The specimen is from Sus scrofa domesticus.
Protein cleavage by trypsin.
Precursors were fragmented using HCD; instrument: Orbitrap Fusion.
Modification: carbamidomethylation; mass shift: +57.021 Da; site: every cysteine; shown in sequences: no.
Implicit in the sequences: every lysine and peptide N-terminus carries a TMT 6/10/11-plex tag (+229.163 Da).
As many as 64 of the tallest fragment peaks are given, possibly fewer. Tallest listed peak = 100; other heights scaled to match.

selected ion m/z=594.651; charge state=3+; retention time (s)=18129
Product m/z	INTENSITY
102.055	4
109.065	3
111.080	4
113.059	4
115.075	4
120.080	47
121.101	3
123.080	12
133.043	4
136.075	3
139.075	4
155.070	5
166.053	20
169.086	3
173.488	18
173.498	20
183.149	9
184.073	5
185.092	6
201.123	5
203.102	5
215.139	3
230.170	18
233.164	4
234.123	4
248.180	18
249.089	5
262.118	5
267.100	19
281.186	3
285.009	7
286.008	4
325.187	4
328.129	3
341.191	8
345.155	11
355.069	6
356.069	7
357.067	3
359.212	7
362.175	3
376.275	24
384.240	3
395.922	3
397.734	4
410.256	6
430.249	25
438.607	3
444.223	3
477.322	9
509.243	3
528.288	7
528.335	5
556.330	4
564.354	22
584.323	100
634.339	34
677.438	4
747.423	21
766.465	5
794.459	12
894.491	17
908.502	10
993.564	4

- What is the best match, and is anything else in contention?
  EAPGPINFTVFLTM[+15.9949]
Confidence: very high, 99%

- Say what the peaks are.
  102.055 [immonium E], 120.080 [immonium F], 166.053 [y1], 203.102 [y2-CH4SO], 230.170 [cleaved tag], 249.089 [y2-H2O], 267.100 [y2], 325.187 [int(PIN)], 359.212 [b1], 362.175 [y3-H2O], 430.249 [b2], 509.243 [y4-H2O], 556.330 [a4], 584.323 [b4], 766.465 [a6], 794.459 [b6], 908.502 [b7]

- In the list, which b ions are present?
  b1, b2, b4, b6 and b7.

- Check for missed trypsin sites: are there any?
  Missed sites: 0.

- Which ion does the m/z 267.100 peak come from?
  Assignment for m/z 267.100: y2, i.e. the last 2 residues (TM), charge 1+.